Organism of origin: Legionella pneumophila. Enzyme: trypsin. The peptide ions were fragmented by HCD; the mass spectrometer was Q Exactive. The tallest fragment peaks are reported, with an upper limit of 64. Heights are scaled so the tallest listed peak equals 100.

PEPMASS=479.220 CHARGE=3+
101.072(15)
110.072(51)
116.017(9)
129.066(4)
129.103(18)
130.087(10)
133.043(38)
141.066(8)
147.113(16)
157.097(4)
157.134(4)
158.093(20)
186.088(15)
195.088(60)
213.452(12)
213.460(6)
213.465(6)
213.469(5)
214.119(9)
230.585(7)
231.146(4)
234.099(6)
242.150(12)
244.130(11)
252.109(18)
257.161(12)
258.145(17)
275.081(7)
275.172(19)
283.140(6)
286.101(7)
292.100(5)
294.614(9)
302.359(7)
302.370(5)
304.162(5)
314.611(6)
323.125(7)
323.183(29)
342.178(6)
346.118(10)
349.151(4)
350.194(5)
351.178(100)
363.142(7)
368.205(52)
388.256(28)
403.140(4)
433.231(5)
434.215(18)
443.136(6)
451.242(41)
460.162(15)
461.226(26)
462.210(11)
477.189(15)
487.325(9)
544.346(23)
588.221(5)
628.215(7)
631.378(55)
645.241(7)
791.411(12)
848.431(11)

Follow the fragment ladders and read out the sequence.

Precursor: m/z 479.220; charge: 3+; neutral mass: 1434.638 Da.

y ladder, starting at 19.018 for water plus a proton, read from the C-terminus:
y1 147.113: +128.095 = K
y2 275.172: +128.059 = Q
y3 388.256: +113.084 = L/I
y4 487.325: +99.069 = V
y5 544.346: +57.021 = G
y6 631.378: +87.032 = S
y7 791.411: +160.033 = C(+57.02)
y8 848.431: +57.020 = G
The whole peptide (MH+) lies 587.21 above the last y ion, matching a stretch that the mass alone does not identify

b ions, from the N-terminus, starting at a proton (1.007):
b2 186.088: +185.081 = possibly A + N, or G + Q
b3 346.118: +160.030 = C(+57.02)
b4 460.162: +114.044 = N
b5 588.221: +128.059 = Q
b6 645.241: +57.020 = G

Combined: <185.081>C[Carbamidomethyl]NQGC[Carbamidomethyl]SGVLQK. These steps give only the mass of each gap. L = Leu or Ile.

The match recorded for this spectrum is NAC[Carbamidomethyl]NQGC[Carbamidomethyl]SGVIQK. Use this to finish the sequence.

185.081: NA, 185.080 by calculation
Whole peptide: calculated 1434.634 Da, measured 1434.638.

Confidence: near certain
What each peak is: {"y6": 631.378, "imm C(cam)": 133.043, "y3": 388.256, "y5": 544.346, "a2": 158.093, "y2": 275.172, "y1-H2O": 129.103, "y2-NH3": 258.145, "y1": 147.113, "imm Q": 101.072, "b4": 460.162, "b2": 186.088, "y7": 791.411, "y2-H2O": 257.161, "int. SGV": 244.130, "y8": 848.431, "b3": 346.118, "y1-NH3": 130.087, "y4": 487.325, "b6-NH3": 628.215, "b6": 645.241, "b4-NH3": 443.136, "b5": 588.221, "int. C[Carbamidomethyl]NQ": 403.140}